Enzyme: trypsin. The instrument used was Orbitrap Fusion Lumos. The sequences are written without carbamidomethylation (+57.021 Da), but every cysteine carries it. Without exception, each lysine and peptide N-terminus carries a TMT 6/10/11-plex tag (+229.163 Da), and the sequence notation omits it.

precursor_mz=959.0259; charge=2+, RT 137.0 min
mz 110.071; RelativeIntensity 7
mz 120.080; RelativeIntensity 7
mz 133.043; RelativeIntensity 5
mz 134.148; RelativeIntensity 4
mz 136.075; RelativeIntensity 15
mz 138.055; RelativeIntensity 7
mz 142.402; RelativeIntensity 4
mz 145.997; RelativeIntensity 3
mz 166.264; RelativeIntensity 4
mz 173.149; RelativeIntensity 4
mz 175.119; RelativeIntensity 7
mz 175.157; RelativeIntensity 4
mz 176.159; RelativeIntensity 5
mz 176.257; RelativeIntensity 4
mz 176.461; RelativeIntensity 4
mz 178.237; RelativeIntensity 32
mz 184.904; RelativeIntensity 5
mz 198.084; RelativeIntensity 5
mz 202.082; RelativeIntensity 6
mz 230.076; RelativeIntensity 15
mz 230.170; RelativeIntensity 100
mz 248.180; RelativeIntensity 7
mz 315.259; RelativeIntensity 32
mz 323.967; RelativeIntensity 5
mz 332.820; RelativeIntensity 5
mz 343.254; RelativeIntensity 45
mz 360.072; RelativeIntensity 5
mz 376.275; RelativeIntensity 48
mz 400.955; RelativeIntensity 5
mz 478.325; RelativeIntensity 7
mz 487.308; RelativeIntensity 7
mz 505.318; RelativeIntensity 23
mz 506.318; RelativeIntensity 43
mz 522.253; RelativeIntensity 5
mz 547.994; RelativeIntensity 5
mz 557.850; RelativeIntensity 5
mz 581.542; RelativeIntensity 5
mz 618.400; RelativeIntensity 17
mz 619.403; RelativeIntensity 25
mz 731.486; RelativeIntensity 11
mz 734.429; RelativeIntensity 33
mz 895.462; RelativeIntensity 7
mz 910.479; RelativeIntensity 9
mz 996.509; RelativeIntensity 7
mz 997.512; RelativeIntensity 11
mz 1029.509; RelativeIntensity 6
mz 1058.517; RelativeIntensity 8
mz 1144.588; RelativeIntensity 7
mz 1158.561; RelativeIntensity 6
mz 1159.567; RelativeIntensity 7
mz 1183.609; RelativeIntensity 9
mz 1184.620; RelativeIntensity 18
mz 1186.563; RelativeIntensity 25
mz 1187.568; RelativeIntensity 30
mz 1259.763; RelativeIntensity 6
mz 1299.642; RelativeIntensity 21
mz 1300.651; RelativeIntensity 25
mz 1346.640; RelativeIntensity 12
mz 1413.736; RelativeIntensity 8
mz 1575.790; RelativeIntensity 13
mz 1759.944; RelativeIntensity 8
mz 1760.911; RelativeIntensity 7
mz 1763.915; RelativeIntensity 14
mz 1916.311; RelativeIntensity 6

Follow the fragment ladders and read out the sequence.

Precursor m/z 959.0259 at 2+ works out to 1916.037 Da neutral mass.

y series, reading in from the C-terminus, initial value water plus a proton (19.018):
y1 376.275: +357.257 = K(+229.16)
y2 505.318: +129.043 = E
y3 618.400: +113.082 = L/I
y4 731.486: +113.086 = L/I
Remaining mass between the last y ion and MH+: 1185.56 = a gap (residues unknown)

b series from the N-terminal end, starting value H+ (1.007):
b1 343.254: +342.247 = L/I with the terminal +229.16
b2 506.318: +163.064 = Y
b3 619.403: +113.085 = L/I
b4 734.429: +115.026 = D
b 1186.563: +452.134 = a gap (residues unknown)
b 1299.642: +113.079 = L/I
Gap from the last b ion to MH+ - H2O: 599.39 = a gap (residues unknown)

The steps fix LYLD{452.134}LLEK, where a mass stands for residues that they leave open. Leu and Ile weigh the same, so both are written L.

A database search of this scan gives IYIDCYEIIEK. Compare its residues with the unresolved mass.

452.134: C[Carbamidomethyl]YE, 452.137 by calculation
Its calculated mass is 1916.037 Da, and the precursor gives 1916.037.

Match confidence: 99%
Assigned peaks: {"y1": 376.28, "y2": 505.32, "y3": 618.40, "y4": 731.49, "b1": 343.25, "b2": 506.32, "b3": 619.40, "b4": 734.43, "b7": 1186.56, "b8": 1299.64, "y2-H2O": 487.31, "a1": 315.26, "a2": 478.33, "a7": 1158.56, "imm. C(cam)": 133.04, "imm. Y": 136.08, "cleaved tag": 230.17, "a7 iso1": 1159.57, "b7 iso1": 1187.57, "b8 iso1": 1300.65}